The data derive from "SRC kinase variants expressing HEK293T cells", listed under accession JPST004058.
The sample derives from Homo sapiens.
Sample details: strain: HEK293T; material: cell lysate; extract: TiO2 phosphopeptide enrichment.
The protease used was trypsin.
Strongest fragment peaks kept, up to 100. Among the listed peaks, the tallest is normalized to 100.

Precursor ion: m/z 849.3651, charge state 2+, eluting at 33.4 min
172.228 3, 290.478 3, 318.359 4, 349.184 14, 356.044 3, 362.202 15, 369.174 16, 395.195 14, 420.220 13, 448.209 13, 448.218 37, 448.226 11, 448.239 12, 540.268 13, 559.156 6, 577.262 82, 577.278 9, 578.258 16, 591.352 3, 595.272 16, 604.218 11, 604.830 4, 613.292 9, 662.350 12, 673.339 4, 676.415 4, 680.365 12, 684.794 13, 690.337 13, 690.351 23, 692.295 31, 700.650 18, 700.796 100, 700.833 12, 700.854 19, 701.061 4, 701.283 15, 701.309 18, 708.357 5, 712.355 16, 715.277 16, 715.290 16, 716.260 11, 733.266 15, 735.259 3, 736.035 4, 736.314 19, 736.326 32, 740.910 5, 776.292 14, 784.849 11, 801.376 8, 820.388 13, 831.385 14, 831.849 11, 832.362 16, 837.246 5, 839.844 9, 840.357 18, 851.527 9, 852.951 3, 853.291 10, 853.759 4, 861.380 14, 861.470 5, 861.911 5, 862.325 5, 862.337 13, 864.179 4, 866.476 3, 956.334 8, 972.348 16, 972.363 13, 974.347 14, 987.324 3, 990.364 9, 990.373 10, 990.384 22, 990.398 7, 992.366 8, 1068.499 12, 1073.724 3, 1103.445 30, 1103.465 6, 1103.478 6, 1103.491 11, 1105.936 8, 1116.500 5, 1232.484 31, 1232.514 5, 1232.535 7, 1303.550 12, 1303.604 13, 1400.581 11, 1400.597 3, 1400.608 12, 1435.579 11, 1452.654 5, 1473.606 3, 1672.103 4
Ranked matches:
* EPAPAEIEQEY(+79.97)WR	0.99
Modified residues: phosphorylation on Y11; Formula: C73H105N18O27P; Calculated monoisotopic mass: 1696.7134 Da; Error: +1.3 ppm; Share of listed intensity explained: 40%; Backbone bonds with an ion: 9 of 12; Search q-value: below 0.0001; Precursor neutral mass: 1696.716 Da; Order not fixed by the main ion series: E8-Q9, Y11-R13
Ions assigned: 604.218 -> y3 | 733.266 -> y4 | 990.373 -> y6 | 1103.465 -> y7 | 1232.484 -> y8 | 1303.550 -> y9 | 1400.581 -> y10 | 700.796 -> y10^2+ | 736.314 -> y11^2+ | 784.849 -> y12^2+ | 395.195 -> b4 | 595.272 -> b6 | 708.357 -> b7 | 972.363 -> y6-18 | 692.295 -> y10-17^2+ | 448.218 -> b5-18 | 577.262 -> b6-18 | 690.351 -> b7-18 | 680.365 -> a7 | 840.357 -> precursor-18^2+ | 369.174 -> int. APAE | 540.268 -> int. PAEIE | 559.156 -> int. EY(+79.97)W